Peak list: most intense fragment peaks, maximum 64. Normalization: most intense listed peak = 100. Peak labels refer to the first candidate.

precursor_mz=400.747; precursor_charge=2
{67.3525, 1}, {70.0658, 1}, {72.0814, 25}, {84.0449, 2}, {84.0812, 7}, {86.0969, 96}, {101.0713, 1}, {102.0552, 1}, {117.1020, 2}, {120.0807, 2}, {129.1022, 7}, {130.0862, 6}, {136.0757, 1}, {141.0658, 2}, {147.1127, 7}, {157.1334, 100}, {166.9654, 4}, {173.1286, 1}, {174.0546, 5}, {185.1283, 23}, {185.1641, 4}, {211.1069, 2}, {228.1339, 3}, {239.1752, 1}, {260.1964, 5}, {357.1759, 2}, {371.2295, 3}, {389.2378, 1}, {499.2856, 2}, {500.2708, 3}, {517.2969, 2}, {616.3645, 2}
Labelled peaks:
147.1127 → y1 +K
260.1964 → y2 +L
389.2378 → y3 +E
517.2969 → y4 +Q
616.3645 → y5 +V
185.1283 → b2 +AL
129.1022 → y1-H2O
130.0862 → y1-NH3
371.2295 → y3-H2O
499.2856 → y4-H2O
500.2708 → y4-NH3
157.1334 → a2
228.1339 → int VQ
357.1759 → int VQE
72.0814 → imm V
84.0449 → imm E-H2O
84.0812 → imm K-NH3
86.0969 → imm L/I
101.0713 → imm Q
102.0552 → imm E
Call: ALVQELK (prob. 0.70); alternatively ALVQEIK (prob. 0.30)
The sequence fits with Ile and with Leu.

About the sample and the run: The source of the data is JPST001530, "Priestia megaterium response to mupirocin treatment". Biological source: Priestia megaterium NBRC 15308 = ATCC 14581. Experimental condition: strain: NBRC 15308 (ATCC 14581). The peptides result from digestion with trypsin. Source instrument: Q Exactive.